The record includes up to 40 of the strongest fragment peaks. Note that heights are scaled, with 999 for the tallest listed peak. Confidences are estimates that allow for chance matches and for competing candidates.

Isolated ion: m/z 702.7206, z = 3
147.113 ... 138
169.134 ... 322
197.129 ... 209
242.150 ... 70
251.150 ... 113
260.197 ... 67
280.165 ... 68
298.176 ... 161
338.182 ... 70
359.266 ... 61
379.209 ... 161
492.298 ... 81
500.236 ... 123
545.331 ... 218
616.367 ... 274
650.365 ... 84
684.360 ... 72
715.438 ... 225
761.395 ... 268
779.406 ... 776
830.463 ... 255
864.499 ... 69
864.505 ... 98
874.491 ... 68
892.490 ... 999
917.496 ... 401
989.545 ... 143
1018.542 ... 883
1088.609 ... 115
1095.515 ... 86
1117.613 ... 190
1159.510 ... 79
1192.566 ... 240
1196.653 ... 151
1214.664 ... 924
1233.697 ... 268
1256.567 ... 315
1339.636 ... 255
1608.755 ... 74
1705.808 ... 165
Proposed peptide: LHQLGTELPVTSDVAGEVLK
Chance of being right: 0.99
Mods: none; Chemical formula: C93H156N24O31; Calculated mass: 2105.1368 Da; Mass error: +1.5 ppm; Intensity explained: 81%; Cleavages seen: 16 of 19; Observed mass: 2105.140 Da; Termini: one end was not made by the enzyme; Stretches of unproven order: L1-H2, G5-T6, G16-E17
Annotated peaks: 147.113 is y1 | 169.134 is int(PV-28) | 197.129 is int(PV) | 242.150 is int(QL) | 251.150 is b2 | 260.197 is y2 | 280.165 is int(PVT-18) | 298.176 is int(PVT) | 359.266 is y3 | 379.209 is b3 | 492.298 is b4 | 500.236 is int(PVTSD) | 545.331 is y5 | 616.367 is y6 | 650.365 is b6 | 715.438 is y7 | 761.395 is b7-18 | 779.406 is b7 | 830.463 is y8 | 864.499 is a8 | 892.490 is b8 | 917.496 is y9 | 989.545 is b9 | 1018.542 is y10 | 1088.609 is b10 | 1117.613 is y11 | 1196.653 is y12-18 | 1214.664 is y12

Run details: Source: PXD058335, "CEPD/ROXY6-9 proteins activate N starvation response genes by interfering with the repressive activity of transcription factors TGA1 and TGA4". Biological source: Arabidopsis thaliana. Sample conditions: strain: Col-0; material: root; treatment: biotin 150 µM, 1 h; extract: streptavidin pull-down of biotinylated proteins. Digestion protease: trypsin. Which instrument? Q Exactive HF. Processing: isotope clusters collapsed and converted to charge 1; other peaks left as measured.